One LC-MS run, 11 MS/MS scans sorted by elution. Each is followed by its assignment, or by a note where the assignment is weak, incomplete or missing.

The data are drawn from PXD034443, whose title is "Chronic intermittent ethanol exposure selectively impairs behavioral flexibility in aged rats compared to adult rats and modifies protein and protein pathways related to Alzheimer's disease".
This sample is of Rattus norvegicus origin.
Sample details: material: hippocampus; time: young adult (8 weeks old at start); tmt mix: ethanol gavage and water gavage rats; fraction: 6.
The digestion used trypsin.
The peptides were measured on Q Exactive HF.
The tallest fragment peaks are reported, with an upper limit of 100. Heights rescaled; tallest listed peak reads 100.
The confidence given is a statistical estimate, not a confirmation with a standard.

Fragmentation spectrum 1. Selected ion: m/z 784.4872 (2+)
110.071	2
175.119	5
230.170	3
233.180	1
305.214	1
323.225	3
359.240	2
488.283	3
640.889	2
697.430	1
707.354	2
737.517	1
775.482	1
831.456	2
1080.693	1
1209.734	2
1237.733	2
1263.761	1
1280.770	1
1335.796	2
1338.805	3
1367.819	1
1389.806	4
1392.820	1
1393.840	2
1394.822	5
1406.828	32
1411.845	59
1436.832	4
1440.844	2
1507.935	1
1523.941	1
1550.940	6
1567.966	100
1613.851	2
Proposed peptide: [TMTpro]-K[TMTpro]TLEEAIR [0.90]
Formula: C57[13C]14H124N14[15N]4O20; Theoretical neutral mass: 1566.9590 Da; Precursor error: +0.5 ppm
Assigned peaks:
175.119 y1+
359.240 y3+
488.283 y4+
831.456 y7+
737.517 b1+
1080.693 b4+
1209.734 b5+
1280.770 b6+
640.889 b6++
697.430 b7++
775.482 parent-H2O++
1567.966 parent+
305.214 cleaved tag

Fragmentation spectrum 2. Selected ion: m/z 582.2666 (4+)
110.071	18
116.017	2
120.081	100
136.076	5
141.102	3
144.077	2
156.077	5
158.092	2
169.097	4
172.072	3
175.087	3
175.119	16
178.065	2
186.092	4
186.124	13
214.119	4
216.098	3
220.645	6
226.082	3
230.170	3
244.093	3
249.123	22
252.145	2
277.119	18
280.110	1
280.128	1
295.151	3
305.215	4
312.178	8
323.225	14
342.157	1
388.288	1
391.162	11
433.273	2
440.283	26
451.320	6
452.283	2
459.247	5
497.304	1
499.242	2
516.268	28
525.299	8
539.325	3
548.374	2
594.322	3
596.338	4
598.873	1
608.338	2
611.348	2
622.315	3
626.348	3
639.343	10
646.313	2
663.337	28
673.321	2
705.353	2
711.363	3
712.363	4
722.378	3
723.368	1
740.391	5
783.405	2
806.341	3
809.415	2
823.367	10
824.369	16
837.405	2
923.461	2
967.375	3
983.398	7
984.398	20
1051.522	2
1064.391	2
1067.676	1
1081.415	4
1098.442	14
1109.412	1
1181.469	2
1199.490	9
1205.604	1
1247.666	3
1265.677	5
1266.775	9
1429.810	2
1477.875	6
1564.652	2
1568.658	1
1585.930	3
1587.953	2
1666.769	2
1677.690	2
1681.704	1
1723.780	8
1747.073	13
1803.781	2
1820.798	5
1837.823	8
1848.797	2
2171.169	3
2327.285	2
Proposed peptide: [TMTpro]-FENVNGYTNC[Carbamidomethyl]C[Carbamidomethyl]FGFHR [0.99]
Formula: C96[13C]7H145N27[15N]2O29S2; Theoretical neutral mass: 2325.0380 Da; Precursor error: -0.3 ppm
Assigned peaks:
175.119 y1+
312.178 y2+
459.247 y3+
516.268 y4+
663.337 y5+
823.367 y6+
983.398 y7+
452.283 b1+
158.092 y1-NH3+
295.151 y2-NH3+
499.242 y4-NH3+
646.313 y5-NH3+
806.341 y6-NH3+
1181.469 y9-NH3+
342.157 int. GFH
110.071 imm. H
120.081 imm. F
136.076 imm. Y
305.215 cleaved tag

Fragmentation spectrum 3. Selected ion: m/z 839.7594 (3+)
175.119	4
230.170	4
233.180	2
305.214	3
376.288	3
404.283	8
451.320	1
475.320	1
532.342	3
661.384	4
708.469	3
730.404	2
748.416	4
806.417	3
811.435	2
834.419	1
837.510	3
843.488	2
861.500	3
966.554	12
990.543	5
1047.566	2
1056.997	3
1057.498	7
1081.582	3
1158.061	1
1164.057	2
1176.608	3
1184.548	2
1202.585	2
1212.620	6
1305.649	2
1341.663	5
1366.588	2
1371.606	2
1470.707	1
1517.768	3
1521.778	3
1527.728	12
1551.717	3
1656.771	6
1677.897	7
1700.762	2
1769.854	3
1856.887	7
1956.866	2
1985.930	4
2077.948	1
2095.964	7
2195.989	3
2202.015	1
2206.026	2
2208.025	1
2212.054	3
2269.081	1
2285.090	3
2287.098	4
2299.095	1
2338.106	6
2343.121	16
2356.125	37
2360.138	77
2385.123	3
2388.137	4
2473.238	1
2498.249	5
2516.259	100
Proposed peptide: [TMTpro]-VQESLEGEEMDEETK[TMTpro]R [0.99]
Formula: C92[13C]14H175N23[15N]4O40S; Theoretical neutral mass: 2516.2561 Da; Precursor error: +0.1 ppm
Assigned peaks:
175.119 y1+
708.469 y3+
837.510 y4+
966.554 y5+
1081.582 y6+
1212.620 y7+
1341.663 y8+
1470.707 y9+
1527.728 y10+
1656.771 y11+
1769.854 y12+
1856.887 y13+
1985.930 y14+
1057.498 y15++
404.283 b1+
532.342 b2+
661.384 b3+
748.416 b4+
861.500 b5+
990.543 b6+
1047.566 b7+
1176.608 b8+
1305.649 b9+
1551.717 b11+
2095.964 y15-H2O+
730.404 b4-H2O+
843.488 b5-H2O+
376.288 a1+
305.214 cleaved tag

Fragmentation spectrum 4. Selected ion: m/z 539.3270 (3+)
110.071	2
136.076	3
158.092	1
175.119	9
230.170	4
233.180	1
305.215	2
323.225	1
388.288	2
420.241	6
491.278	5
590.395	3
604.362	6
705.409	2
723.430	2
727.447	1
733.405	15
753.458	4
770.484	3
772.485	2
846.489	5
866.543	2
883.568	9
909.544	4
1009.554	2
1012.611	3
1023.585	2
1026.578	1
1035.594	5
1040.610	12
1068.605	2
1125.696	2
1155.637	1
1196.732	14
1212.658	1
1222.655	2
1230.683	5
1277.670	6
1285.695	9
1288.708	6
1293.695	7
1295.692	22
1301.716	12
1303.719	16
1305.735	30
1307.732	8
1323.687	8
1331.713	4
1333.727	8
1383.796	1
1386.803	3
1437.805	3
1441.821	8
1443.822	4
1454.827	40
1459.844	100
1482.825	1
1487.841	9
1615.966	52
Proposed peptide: [TMTpro]-DALEIYK[TMTpro]R [0.98]
Formula: C61[13C]14H124N14[15N]4O20; Theoretical neutral mass: 1614.9590 Da; Precursor error: +0.1 ppm
Assigned peaks:
175.119 y1+
770.484 y3+
883.568 y4+
1012.611 y5+
1125.696 y6+
1196.732 y7+
420.241 b1+
491.278 b2+
604.362 b3+
733.405 b4+
846.489 b5+
1009.554 b6+
158.092 y1-NH3+
590.395 y2-NH3+
753.458 y3-NH3+
866.543 y4-NH3+
705.409 a4+
1615.966 parent+
136.076 imm. Y
305.215 cleaved tag

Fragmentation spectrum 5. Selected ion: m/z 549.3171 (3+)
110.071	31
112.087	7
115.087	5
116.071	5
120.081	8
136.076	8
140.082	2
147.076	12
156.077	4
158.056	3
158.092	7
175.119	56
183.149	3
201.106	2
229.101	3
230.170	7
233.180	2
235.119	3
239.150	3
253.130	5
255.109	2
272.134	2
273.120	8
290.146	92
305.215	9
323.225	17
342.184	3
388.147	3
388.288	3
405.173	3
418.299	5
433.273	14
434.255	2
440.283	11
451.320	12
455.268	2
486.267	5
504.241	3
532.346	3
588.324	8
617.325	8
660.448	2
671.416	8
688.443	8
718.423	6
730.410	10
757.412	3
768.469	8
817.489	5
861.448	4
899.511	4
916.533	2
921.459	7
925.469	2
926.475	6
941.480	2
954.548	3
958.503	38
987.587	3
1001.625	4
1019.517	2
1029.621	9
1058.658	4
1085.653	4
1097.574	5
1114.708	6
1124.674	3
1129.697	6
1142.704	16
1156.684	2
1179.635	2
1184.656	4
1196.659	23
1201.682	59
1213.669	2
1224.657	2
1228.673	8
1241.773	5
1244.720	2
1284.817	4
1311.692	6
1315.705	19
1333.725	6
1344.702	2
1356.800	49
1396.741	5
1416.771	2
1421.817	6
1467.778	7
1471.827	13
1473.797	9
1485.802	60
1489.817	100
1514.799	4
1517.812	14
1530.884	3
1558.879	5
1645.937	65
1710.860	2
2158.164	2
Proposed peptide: [TMTpro]-QVRPMLLVDDR [0.99]
Formula: C65[13C]7H125N19[15N]2O20S; Theoretical neutral mass: 1644.9306 Da; Precursor error: -0.7 ppm
Assigned peaks:
175.119 y1+
290.146 y2+
405.173 y3+
504.241 y4+
617.325 y5+
730.410 y6+
861.448 y7+
958.503 y8+
1213.669 y10+
433.273 b1+
532.346 b2+
688.443 b3+
916.533 b5+
1029.621 b6+
1142.704 b7+
1241.773 b8+
1356.800 b9+
1471.827 b10+
158.092 y1-NH3+
272.134 y2-H2O+
273.120 y2-NH3+
388.147 y3-NH3+
941.480 y8-NH3+
1097.574 y9-NH3+
671.416 b3-NH3+
768.469 b4-NH3+
899.511 b5-NH3+
660.448 a3+
1001.625 a6+
1114.708 a7+
1645.937 parent+
342.184 int. PML
455.268 int. PMLL
112.087 imm. R-NH3
305.215 cleaved tag

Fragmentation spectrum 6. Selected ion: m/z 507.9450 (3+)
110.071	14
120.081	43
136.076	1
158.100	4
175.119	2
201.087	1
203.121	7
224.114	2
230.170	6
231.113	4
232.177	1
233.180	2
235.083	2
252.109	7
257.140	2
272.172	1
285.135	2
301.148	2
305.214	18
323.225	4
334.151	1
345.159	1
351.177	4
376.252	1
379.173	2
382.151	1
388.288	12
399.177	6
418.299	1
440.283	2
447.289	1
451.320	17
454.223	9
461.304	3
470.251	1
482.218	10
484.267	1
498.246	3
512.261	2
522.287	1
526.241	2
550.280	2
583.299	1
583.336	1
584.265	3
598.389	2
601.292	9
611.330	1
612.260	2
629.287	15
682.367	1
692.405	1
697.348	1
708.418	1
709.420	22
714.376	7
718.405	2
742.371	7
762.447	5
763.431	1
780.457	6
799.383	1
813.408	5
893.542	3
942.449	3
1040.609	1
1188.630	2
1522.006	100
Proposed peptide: unknown

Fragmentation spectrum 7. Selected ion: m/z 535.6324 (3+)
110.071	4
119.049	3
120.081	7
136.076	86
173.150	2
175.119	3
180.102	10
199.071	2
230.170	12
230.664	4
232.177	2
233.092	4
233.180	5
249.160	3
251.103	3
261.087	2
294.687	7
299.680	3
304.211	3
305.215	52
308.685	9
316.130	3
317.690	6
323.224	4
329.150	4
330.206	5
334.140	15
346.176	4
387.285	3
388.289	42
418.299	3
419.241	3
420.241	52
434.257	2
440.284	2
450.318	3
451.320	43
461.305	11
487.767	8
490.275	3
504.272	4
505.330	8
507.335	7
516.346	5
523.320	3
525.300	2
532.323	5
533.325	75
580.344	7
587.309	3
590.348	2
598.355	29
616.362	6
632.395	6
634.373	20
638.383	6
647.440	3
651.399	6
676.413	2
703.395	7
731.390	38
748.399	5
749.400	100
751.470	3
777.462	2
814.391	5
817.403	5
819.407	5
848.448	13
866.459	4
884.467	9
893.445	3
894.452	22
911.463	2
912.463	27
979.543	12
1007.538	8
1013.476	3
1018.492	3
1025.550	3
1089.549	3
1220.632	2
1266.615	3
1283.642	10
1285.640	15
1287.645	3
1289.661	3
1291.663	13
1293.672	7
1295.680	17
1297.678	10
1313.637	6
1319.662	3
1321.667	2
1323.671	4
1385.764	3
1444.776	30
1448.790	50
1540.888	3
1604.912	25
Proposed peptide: unidentified

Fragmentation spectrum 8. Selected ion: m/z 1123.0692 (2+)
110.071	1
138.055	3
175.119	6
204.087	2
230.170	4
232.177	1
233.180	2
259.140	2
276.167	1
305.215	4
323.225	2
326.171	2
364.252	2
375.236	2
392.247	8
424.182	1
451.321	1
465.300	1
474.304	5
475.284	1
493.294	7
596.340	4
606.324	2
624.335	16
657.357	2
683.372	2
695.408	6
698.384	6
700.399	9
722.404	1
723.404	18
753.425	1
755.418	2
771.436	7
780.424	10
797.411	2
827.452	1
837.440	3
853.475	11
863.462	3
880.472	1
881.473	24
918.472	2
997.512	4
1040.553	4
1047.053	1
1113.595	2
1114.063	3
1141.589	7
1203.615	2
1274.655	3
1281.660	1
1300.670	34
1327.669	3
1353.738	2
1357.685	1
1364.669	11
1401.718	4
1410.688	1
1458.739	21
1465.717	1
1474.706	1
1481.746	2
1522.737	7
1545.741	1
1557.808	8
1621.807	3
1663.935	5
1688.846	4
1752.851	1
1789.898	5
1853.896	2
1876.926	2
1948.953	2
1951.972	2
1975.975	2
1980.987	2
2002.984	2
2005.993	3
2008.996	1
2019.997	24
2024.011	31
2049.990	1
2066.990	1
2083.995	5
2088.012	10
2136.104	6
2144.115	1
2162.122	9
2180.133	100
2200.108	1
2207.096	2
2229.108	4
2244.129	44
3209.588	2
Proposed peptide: [TMTpro]-STMVGTPYWM[Oxidation]APEVVTR [0.99]
Formula: C94[13C]7H158N22[15N]2O29S2; Theoretical neutral mass: 2244.1244 Da; Precursor error: -0.2 ppm
Assigned peaks:
175.119 y1+
276.167 y2+
375.236 y3+
474.304 y4+
700.399 y6+
771.436 y7+
918.472 y8+
1364.669 y11+
1465.717 y12+
1522.737 y13+
1621.807 y14+
1752.851 y15+
1853.896 y16+
392.247 b1+
493.294 b2+
624.335 b3+
723.404 b4+
780.424 b5+
881.473 b6+
1141.589 b8+
1327.669 b9+
1474.706 b10+
1545.741 b11+
259.140 y2-NH3+
683.372 y6-NH3+
753.425 y7-H2O+
1040.553 y9-CH4SO+
1203.615 y10-CH4SO+
1300.670 y11-CH4SO+
1401.718 y12-CH4SO+
1458.739 y13-CH4SO+
1557.808 y14-CH4SO+
1688.846 y15-CH4SO+
1789.898 y16-CH4SO+
475.284 b2-H2O+
606.324 b3-H2O+
863.462 b6-H2O+
1481.746 b11-CH4SO+
1951.972 b15-H2O+
364.252 a1+
465.300 a2+
596.340 a3+
695.408 a4+
853.475 a6+
1113.595 a8+
1114.063 parent-H2O++
326.171 int. PEV
305.215 cleaved tag

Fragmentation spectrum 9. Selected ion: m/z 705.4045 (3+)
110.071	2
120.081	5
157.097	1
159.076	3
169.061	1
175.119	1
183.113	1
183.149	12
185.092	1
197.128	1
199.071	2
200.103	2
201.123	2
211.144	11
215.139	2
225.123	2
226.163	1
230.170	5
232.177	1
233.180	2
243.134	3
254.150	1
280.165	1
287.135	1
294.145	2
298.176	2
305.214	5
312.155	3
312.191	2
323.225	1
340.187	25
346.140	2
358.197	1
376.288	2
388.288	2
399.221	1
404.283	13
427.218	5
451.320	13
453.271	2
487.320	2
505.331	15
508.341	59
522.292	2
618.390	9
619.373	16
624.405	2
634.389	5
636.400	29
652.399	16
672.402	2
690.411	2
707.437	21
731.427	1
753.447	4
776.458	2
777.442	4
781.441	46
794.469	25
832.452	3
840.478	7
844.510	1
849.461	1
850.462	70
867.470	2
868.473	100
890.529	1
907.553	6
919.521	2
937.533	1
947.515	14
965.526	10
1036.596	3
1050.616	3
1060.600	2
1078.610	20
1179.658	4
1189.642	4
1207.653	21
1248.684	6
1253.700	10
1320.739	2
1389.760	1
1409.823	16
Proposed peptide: [TMTpro]-VTFESPLELSAQGK[TMTpro] [0.99]
Formula: C83[13C]14H158N18[15N]4O29; Theoretical neutral mass: 2113.1916 Da; Precursor error: +0.0 ppm
Assigned peaks:
451.320 y1+
226.163 y1++
508.341 y2+
636.400 y3+
707.437 y4+
794.469 y5+
907.553 y6+
1036.596 y7+
404.283 b1+
505.331 b2+
652.399 b3+
781.441 b4+
868.473 b5+
965.526 b6+
1078.610 b7+
1207.653 b8+
1320.739 b9+
618.390 y3-H2O+
619.373 y3-NH3+
690.411 y4-NH3+
776.458 y5-H2O+
777.442 y5-NH3+
890.529 y6-NH3+
487.320 b2-H2O+
634.389 b3-H2O+
850.462 b5-H2O+
947.515 b6-H2O+
1060.600 b7-H2O+
1189.642 b8-H2O+
1389.760 b10-H2O+
376.288 a1+
624.405 a3+
753.447 a4+
840.478 a5+
937.533 a6+
1050.616 a7+
1179.658 a8+
157.097 int. SP-CO
159.076 int. SA
183.113 int. LS-H2O
183.149 int. PL-CO
185.092 int. SP
200.103 int. AQ
201.123 int. LS
211.144 int. PL
215.139 int. LE-CO
225.123 int. LE-H2O
243.134 int. LE
280.165 int. SPL-H2O
287.135 int. SAQ
298.176 int. SPL
340.187 int. PLE
427.218 int. ESPL
453.271 int. PLEL
120.081 imm. F
305.214 cleaved tag

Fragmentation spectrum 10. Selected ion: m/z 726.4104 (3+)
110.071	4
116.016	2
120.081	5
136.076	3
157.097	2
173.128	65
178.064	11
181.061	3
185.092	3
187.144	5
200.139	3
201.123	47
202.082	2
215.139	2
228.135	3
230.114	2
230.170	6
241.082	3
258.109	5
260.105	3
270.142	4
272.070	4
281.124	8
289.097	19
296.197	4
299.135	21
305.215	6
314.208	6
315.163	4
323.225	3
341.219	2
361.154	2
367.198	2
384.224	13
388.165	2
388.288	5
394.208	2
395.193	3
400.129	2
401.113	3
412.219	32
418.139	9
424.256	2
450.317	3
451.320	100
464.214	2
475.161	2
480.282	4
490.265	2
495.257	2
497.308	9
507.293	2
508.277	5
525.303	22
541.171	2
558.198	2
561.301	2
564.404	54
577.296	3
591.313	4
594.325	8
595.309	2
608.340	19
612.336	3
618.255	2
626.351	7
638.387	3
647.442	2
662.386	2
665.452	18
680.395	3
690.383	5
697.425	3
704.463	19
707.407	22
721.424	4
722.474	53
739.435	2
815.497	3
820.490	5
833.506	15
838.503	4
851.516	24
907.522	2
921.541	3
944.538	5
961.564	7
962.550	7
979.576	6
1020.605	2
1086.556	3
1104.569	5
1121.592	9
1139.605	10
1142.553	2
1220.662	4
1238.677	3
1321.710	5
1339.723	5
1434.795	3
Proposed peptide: no peptide assigned

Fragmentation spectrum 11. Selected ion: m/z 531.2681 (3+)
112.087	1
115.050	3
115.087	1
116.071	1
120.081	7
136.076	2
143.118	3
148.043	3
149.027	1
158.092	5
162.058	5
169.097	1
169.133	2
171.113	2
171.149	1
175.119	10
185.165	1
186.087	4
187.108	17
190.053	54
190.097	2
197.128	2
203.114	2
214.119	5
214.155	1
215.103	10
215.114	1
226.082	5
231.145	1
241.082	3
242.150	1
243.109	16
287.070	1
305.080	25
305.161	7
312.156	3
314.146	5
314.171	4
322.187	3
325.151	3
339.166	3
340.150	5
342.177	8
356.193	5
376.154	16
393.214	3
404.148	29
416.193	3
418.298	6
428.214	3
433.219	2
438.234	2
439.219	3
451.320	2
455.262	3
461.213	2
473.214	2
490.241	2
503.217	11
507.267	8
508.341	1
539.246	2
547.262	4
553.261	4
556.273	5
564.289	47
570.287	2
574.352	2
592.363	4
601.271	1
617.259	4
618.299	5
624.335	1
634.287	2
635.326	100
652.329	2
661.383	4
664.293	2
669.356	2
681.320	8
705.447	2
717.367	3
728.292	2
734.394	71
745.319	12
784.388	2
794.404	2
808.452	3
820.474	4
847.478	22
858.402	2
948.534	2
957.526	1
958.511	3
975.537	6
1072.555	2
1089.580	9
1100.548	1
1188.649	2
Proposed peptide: [Acetyl]-M[Oxidation]DVVNQLVAGGQFR [0.99]
Formula: C68H110N20O22S; Theoretical neutral mass: 1590.7824 Da; Precursor error: +0.0 ppm
Assigned peaks:
175.119 y1+
322.187 y2+
507.267 y4+
564.289 y5+
635.326 y6+
734.394 y7+
847.478 y8+
975.537 y9+
1089.580 y10+
1188.649 y11+
190.053 b1+
305.080 b2+
404.148 b3+
503.217 b4+
617.259 b5+
745.319 b6+
858.402 b7+
158.092 y1-NH3+
305.161 y2-NH3+
433.219 y3-NH3+
490.241 y4-NH3+
547.262 y5-NH3+
618.299 y6-NH3+
717.367 y7-NH3+
958.511 y9-NH3+
1072.555 y10-NH3+
241.082 b2-CH4SO+
287.070 b2-H2O+
340.150 b3-CH4SO+
439.219 b4-CH4SO+
553.261 b5-CH4SO+
681.320 b6-CH4SO+
728.292 b6-NH3+
794.404 b7-CH4SO+
162.058 a1+
376.154 a3+
115.050 int. GG
143.118 int. VA-CO
171.113 int. VA
186.087 int. GQ
187.108 int. DV-CO
214.119 int. VN
214.155 int. QL-CO
215.103 int. DV
215.114 int. NQ-CO
242.150 int. QL
243.109 int. NQ
314.146 int. AGGQ
314.171 int. DVV
342.177 int. VNQ
356.193 int. NQL
428.214 int. DVVN
455.262 int. VNQL
112.087 imm. R-NH3
120.081 imm. F